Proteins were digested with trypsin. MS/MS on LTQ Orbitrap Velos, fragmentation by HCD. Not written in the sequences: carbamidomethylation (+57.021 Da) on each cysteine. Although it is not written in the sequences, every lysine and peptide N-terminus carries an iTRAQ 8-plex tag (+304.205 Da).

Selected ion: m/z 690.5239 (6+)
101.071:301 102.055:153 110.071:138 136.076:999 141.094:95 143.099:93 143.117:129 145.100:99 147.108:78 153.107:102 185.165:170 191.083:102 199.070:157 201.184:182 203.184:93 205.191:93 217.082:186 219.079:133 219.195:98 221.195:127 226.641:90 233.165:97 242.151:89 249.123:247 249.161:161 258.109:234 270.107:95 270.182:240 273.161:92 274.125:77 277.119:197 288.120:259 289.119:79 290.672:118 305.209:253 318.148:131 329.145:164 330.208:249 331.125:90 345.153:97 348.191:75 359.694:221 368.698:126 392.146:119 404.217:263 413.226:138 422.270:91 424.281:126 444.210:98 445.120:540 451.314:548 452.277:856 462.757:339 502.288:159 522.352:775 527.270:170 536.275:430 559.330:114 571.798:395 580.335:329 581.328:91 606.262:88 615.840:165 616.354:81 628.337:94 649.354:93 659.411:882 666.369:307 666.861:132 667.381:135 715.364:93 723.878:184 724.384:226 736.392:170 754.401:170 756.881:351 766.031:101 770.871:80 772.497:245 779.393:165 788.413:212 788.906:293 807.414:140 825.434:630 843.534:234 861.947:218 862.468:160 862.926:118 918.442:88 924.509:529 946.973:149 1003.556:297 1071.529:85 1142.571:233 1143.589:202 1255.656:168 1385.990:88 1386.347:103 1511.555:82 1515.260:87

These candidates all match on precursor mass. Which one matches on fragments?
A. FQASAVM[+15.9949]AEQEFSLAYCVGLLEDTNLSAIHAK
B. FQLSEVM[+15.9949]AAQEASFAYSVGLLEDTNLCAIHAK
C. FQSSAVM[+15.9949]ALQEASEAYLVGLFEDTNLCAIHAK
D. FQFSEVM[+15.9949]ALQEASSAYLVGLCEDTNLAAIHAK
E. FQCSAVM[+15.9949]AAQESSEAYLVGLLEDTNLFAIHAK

Option C. Tally of matched b and y ions: 10 for A, 15 for B, 24 for C, 9 for D and 10 for E.

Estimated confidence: secure
Peaks accounted for: 101.071 [immonium Q], 102.055 [immonium E], 110.071 [immonium H], 136.076 [immonium Y], 191.083 [internal-M[+15.9949]A-CO], 199.070 [internal-SE-H2O], 217.082 [internal-SE], 219.079 [internal-M[+15.9949]A], 242.151 [internal-LQ], 249.123 [internal-FE-CO], 258.109 [internal-QE], 270.107 [internal-EAS-H2O], 270.182 [internal-LVG], 274.125 [internal-LC], 277.119 [internal-FE], 288.120 [internal-EAS], 289.119 [internal-EAS iso1], 305.209 [tag ion], 318.148 [internal-AVM[+15.9949]], 329.145 [internal-QEA], 330.208 [y3²⁺], 331.125 [internal-DTN], 345.153 [internal-LCA], 348.191 [internal-AYL], 392.146 [internal-FED], 422.270 [y5²⁺], 424.281 [a1], 444.210 [internal-DTNL], 451.314 [y1], 452.277 [b1], 502.288 [y6²⁺], 522.352 [y2], 580.335 [b2], 581.328 [b2 iso1], 615.840 [y8²⁺], 649.354 [b3-H2O], 659.411 [y3], 666.369 [y9²⁺], 666.861 [y9²⁺ iso1], 667.381 [b3], 715.364 [y10-NH3²⁺], 723.878 [y10²⁺], 724.384 [y10²⁺ iso1], 736.392 [b4-H2O], 754.401 [b4], 772.497 [y4], 779.393 [y11-H2O²⁺], 788.413 [y11²⁺], 788.906 [y11²⁺ iso1], 807.414 [b5-H2O], 825.434 [b5], 843.534 [y5], 861.947 [y12²⁺], 924.509 [b6], 946.973 [y14²⁺], 1003.556 [y6], 1071.529 [b7], 1142.571 [b8], 1143.589 [b8 iso1], 1255.656 [b9]